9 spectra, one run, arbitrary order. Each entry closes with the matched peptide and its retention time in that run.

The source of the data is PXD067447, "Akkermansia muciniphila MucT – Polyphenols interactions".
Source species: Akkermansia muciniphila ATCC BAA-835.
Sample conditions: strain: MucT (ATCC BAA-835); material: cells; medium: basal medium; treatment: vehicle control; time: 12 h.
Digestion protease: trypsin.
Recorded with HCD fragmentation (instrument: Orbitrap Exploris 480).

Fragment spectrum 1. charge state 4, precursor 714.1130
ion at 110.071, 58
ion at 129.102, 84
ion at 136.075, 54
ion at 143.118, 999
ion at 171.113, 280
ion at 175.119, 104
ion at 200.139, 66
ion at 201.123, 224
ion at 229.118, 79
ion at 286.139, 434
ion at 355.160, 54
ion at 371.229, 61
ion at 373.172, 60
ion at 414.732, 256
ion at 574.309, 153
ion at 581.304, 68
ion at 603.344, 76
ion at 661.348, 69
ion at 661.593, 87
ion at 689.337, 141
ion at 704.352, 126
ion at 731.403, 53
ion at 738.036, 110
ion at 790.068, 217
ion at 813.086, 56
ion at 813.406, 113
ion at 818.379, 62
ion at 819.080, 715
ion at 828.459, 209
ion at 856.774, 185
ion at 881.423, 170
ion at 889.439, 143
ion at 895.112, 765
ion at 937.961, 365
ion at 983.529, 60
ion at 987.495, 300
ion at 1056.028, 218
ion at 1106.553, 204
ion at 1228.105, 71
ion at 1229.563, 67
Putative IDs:
* GIDISGVTHVINYRVPENAEDYVHR (confidence 99%)
Marked peaks:
immonium H: 110.071
immonium Y: 136.075
a2: 143.118
b2: 171.113
y1: 175.119
IS internal: 201.123
ID internal: 229.118
b3: 286.139
DISG internal: 373.172
y4: 574.309
y5: 689.337
y17+++: 704.352
y18+++: 738.036
y20+++: 790.068
y6: 818.379
y21+++: 819.080
y22+++: 856.774
y14++: 881.423
y23+++: 895.112
y15++: 937.961
y16++: 987.495
y17++: 1056.028
y18++: 1106.553
y21++: 1228.105
y10: 1229.563
Recorded at 31.6 min

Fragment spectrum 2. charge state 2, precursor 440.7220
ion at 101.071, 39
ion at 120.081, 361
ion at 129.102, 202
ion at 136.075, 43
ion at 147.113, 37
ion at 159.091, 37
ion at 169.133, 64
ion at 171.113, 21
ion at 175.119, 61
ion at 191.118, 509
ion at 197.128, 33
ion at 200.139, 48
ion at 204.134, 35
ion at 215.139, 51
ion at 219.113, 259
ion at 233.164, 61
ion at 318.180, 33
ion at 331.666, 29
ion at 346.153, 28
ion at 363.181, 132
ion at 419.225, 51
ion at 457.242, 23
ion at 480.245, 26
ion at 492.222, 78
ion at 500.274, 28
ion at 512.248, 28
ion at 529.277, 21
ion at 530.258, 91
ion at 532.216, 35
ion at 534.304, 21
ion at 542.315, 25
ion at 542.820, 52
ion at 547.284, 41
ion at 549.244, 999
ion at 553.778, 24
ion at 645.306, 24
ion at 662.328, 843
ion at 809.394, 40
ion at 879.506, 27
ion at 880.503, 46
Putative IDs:
* AFIGEGMR (confidence 99%)
Marked peaks:
immonium F: 120.081
IG internal: 171.113
y1: 175.119
a2: 191.118
b2: 219.113
FIG internal: 318.180
y6++: 331.666
y3-NH3: 346.153
y3: 363.181
y4: 492.222
y5-NH3: 532.216
y5: 549.244
y6-NH3: 645.306
y6: 662.328
y7: 809.394
Recorded at 21.1 min

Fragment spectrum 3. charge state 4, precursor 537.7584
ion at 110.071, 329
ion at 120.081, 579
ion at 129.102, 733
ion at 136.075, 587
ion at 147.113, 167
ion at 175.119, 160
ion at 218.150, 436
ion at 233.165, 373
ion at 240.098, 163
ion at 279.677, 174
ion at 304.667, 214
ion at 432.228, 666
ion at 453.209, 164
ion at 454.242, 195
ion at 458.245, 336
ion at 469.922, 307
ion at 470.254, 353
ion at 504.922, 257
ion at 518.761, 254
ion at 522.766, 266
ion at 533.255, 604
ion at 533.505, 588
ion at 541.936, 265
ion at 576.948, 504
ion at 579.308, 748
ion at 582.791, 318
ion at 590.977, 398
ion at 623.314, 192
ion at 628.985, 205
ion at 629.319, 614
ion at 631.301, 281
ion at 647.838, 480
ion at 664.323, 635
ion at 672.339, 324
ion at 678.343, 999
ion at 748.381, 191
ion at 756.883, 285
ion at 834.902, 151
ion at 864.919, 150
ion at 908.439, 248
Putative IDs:
* QQYSEGKYQEALDNYRR (confidence 99%)
Marked peaks:
immonium Y: 136.075
y1: 175.119
b2-NH3: 240.098
y4++: 304.667
y7++: 454.242
y12+++: 504.922
y8++: 518.761
precursor-H2O++++: 533.255
precursor-NH3++++: 533.505
y14+++: 576.948
y9++: 582.791
y15+++: 631.301
y10++: 664.323
y12++: 756.883
y14++: 864.919
Recorded at 20.3 min

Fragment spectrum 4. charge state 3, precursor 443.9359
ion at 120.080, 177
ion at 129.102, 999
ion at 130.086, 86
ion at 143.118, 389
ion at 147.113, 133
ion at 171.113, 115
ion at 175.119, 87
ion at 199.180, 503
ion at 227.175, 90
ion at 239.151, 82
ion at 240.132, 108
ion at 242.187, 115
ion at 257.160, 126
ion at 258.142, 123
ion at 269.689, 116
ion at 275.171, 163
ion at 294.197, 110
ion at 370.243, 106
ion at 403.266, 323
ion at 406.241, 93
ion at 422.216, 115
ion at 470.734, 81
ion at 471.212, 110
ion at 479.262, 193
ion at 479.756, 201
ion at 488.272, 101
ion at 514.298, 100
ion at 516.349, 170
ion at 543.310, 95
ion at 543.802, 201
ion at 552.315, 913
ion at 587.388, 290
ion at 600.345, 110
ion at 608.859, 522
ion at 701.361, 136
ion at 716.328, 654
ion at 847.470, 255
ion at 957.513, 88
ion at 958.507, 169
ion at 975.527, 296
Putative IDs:
* LLKQMEAIKQK (confidence 99%)
Marked peaks:
y1-H2O: 129.102
y1-NH3: 130.086
y1: 147.113
a2: 199.180
b2: 227.175
LK internal: 242.187
y2-H2O: 257.160
y2-NH3: 258.142
y2: 275.171
y5++: 294.197
LKQ internal: 370.243
y3: 403.266
y10+++: 406.241
y8-H2O++: 479.262
y8-NH3++: 479.756
y8++: 488.272
y4: 516.349
y9-H2O++: 543.310
y9-NH3++: 543.802
y9++: 552.315
y5: 587.388
y10-NH3++: 600.345
y10++: 608.859
y7: 847.470
y8-H2O: 957.513
y8-NH3: 958.507
y8: 975.527
Recorded at 13.1 min

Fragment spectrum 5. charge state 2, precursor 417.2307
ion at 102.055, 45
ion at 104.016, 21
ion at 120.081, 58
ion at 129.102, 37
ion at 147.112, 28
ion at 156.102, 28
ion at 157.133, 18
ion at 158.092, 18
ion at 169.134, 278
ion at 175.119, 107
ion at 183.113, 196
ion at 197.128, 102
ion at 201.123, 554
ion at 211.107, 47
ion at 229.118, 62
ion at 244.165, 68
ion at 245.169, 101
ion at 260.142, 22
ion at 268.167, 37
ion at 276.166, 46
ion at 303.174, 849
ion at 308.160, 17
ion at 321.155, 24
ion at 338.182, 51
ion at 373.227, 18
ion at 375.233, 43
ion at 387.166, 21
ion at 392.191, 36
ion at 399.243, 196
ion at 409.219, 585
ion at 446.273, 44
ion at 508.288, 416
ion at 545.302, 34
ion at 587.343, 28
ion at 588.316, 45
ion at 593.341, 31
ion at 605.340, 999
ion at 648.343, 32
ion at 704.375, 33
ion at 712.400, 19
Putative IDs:
* EVPVAYR (confidence 99%)
Marked peaks:
a1: 102.055
y1-NH3: 158.092
VP-CO internal: 169.134
y1: 175.119
VP internal: 197.128
a2: 201.123
b2-H2O: 211.107
b2: 229.118
PVA internal: 268.167
y5++: 303.174
b3-H2O: 308.160
y2-NH3: 321.155
y2: 338.182
y3-NH3: 392.191
y3: 409.219
y4: 508.288
y5-NH3: 588.316
y5: 605.340
Recorded at 14.4 min

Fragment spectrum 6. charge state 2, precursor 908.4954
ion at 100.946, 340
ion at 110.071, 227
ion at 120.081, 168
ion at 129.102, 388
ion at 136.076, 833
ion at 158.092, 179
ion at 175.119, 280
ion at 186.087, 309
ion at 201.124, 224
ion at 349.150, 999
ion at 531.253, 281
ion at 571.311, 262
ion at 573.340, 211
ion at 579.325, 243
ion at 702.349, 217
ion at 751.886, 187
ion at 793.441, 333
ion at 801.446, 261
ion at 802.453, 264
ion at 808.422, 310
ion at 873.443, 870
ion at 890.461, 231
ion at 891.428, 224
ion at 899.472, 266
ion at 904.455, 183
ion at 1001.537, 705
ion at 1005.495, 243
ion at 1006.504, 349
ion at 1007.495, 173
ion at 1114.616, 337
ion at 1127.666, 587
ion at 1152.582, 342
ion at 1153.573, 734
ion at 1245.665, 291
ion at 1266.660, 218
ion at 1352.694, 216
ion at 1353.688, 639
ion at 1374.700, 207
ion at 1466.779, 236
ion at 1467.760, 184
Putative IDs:
* SIIQEMIKGQDVAEVR (confidence 90%)
Marked peaks:
y1-NH3: 158.092
y1: 175.119
b2: 201.124
b5: 571.311
y5: 573.340
b6: 702.349
y13++: 751.886
y14++: 808.422
y8: 873.443
precursor-H2O++: 899.472
y9: 1001.537
y10: 1114.616
y11: 1245.665
y12: 1374.700
Probable second peptide in the scan: NAYISIFTCPSVAKDGK, charge 2, m/z 907.46; its peaks: b2 186.087, b3 349.150, y8 801.446, y9 904.455, y13 1352.694
Recorded at 32.5 min

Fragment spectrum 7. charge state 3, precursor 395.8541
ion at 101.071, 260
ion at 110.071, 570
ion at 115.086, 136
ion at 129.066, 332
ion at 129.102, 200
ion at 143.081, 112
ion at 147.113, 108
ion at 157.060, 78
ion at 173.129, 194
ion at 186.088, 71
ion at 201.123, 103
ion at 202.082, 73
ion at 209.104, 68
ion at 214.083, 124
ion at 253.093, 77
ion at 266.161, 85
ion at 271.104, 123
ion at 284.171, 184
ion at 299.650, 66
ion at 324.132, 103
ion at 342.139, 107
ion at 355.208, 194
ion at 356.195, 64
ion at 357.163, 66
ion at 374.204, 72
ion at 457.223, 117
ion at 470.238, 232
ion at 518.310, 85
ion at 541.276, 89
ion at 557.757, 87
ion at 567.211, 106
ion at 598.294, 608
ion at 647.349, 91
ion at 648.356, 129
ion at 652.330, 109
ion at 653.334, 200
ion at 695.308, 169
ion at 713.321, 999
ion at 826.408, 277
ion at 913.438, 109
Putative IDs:
* AGGSSLDGADAHK (confidence 99%)
Marked peaks:
a2: 101.071
immonium H: 110.071
b2: 129.066
y1-H2O: 129.102
y1: 147.113
SL-CO internal: 173.129
b3: 186.088
SL internal: 201.123
GGS internal: 202.082
AH internal: 209.104
y2-H2O: 266.161
y2: 284.171
y6++: 299.650
DAH internal: 324.132
b5-H2O: 342.139
y3: 355.208
y7++: 357.163
y9++: 457.223
y4: 470.238
y5: 541.276
y12++: 557.757
y6: 598.294
y7-H2O: 695.308
y7: 713.321
y8: 826.408
y9: 913.438
Recorded at 7.7 min

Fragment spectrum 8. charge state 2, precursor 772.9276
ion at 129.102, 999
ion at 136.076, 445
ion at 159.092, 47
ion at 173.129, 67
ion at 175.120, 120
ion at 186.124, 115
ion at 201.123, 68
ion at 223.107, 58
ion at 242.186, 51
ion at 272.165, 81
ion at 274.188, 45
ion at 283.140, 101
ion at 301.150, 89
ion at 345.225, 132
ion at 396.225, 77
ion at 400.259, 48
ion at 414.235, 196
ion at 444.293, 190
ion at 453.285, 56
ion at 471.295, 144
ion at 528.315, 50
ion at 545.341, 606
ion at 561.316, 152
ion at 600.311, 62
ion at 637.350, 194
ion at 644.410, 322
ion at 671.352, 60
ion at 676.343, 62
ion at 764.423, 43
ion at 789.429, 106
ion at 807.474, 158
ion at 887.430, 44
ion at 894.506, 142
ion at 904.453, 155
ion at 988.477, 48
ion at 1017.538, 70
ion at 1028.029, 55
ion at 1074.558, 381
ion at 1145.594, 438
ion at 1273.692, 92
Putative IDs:
* TGIKAGIDIDAFAPR (confidence 99%)
Marked peaks:
y1: 175.120
b3: 272.165
b4: 400.259
b5-H2O: 453.285
b5: 471.295
b6: 528.315
y5: 561.316
b13++: 637.350
y6: 676.343
precursor-NH3++: 764.423
y7: 789.429
y8-NH3: 887.430
y8: 904.453
y9: 1017.538
y10: 1074.558
y11: 1145.594
b13: 1273.692
Recorded at 31.0 min

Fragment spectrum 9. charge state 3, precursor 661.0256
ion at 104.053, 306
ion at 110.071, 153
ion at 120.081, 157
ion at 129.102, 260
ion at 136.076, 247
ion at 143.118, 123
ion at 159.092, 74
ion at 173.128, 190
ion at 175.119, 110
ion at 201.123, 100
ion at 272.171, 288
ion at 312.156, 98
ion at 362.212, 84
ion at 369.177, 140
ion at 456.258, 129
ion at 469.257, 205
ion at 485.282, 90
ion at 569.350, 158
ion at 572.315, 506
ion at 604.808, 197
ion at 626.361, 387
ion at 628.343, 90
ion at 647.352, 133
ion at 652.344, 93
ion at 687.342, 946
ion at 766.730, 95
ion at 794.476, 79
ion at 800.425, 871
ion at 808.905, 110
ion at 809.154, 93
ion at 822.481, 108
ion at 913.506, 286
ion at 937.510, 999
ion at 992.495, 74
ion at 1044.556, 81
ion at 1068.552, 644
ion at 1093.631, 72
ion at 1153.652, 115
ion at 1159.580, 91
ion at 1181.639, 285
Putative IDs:
* RGIEIGPVDMLIDSNVPR (confidence 99%)
Marked peaks:
immonium M: 104.053
y1: 175.119
y2: 272.171
PVD internal: 312.156
b7++: 362.212
GPVD internal: 369.177
b4: 456.258
b9++: 469.257
y4: 485.282
y5: 572.315
b6: 626.361
y6: 687.342
y7: 800.425
b8: 822.481
y8: 913.506
b9: 937.510
y9: 1044.556
b10: 1068.552
y10: 1159.580
b11: 1181.639
Recorded at 39.5 min